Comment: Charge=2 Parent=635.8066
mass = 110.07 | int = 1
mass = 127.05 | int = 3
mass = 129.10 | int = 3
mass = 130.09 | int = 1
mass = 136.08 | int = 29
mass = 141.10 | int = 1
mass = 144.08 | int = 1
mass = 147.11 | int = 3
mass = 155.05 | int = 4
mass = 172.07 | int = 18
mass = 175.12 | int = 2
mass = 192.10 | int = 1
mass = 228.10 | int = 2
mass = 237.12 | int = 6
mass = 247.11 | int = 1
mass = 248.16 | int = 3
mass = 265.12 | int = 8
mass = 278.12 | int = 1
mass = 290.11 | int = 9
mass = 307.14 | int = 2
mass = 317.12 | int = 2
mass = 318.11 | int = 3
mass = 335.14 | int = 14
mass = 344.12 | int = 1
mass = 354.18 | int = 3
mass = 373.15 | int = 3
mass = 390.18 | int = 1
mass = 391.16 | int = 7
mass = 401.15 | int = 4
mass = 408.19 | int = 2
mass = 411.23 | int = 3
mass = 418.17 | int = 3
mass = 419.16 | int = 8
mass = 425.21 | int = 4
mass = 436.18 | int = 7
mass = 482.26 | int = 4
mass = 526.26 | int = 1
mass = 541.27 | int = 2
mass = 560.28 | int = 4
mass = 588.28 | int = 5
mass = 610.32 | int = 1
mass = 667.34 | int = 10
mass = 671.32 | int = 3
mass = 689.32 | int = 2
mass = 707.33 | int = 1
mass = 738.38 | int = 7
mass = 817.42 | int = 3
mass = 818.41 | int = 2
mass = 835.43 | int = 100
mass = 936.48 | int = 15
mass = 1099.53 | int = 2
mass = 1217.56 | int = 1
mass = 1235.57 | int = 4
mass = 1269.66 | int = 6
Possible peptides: {"GNYTPAGQAYTK": "confident"}
Chemical formula: C56H83N15O19
Monoisotopic mass: 1269.5990 Da
Mass error: -0.3 ppm
Intensity explained: 83%
Interpreted peaks: y1-H2O = 129.10; y1-NH3 = 130.09; imm. Y = 136.08; a2 = 144.08; y1 = 147.11; b2-NH3 = 155.05; b2 = 172.07; int YT-CO = 237.12; int YT-H2O = 247.11; y2 = 248.16; int YT = 265.12; int NY = 278.12; a3 = 307.14; b3-H2O = 317.12; b3-NH3 = 318.11; b3 = 335.14; int PAGQ = 354.18; a4 = 408.19; y3 = 411.23; b4-H2O = 418.17; b4-NH3 = 419.16; int PAGQA = 425.21; b4 = 436.18; y4 = 482.26; y10-H2O^2+ = 541.27; int PAGQAY = 588.28; y5 = 610.32; y6 = 667.34; y7 = 738.38; y8-H2O = 817.42; y8-NH3 = 818.41; y8 = 835.43; y9 = 936.48

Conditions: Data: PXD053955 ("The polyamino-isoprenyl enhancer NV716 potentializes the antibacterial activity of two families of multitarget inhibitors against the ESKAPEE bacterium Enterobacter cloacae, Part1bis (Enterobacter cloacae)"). Organism of origin: Enterobacter cloacae. Sample conditions: strain: ATCC 23355; material: cell lysate; extract: streptavidin enrichment of click-labelled proteins. Cleavage enzyme: trypsin. Instrument for these spectra: Q Exactive Plus. Where isotope peaks gave a fragment's charge, it was converted to its singly charged m/z.